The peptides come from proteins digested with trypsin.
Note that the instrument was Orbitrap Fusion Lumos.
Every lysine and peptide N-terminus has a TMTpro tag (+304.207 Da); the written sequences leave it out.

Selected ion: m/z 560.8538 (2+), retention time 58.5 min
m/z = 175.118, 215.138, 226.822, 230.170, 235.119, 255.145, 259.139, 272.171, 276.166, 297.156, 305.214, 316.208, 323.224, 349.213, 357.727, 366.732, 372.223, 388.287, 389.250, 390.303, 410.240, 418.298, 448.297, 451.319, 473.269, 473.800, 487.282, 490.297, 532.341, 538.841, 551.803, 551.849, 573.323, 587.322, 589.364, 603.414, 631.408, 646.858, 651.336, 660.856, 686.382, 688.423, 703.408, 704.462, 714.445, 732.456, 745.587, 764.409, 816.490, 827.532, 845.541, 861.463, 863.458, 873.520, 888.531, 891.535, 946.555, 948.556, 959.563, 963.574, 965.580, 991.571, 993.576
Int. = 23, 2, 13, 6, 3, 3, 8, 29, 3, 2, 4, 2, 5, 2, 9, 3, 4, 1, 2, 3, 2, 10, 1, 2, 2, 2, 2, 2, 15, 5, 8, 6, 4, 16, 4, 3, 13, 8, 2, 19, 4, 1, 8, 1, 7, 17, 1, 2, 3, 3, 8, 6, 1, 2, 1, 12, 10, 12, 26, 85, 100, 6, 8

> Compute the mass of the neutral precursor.
With 1.00728 as the proton mass, (m/z − 1.00728) × 2 = 1119.693 Da.

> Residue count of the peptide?
The peptide is 7 residues long.

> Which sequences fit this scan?
LNVTLTR
Estimated confidence: near certain, 99%

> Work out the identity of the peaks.
175.118 is y1 | 732.456 is b4 | 532.341 is b2 | 631.408 is b3 | 418.298 is b1 | 703.408 is y6 | 259.139 is y2-NH3 | 845.541 is b5 | 714.445 is b4-H2O | 551.849 is prec-H2O++ | 686.382 is y6-NH3 | 305.214 is whole tag | 589.364 is y5 | 372.223 is y3-NH3 | 390.303 is a1 | 827.532 is b5-H2O | 276.166 is y2 | 603.414 is a3 | 389.250 is y3 | 490.297 is y4 | 473.269 is y4-NH3 | 704.462 is a4

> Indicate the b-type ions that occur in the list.
b1, b2, b3, b4 and b5.

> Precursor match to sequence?
Calculated m/z 560.8541 implies an error of -0.5 ppm.

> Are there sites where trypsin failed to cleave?
Count: 0.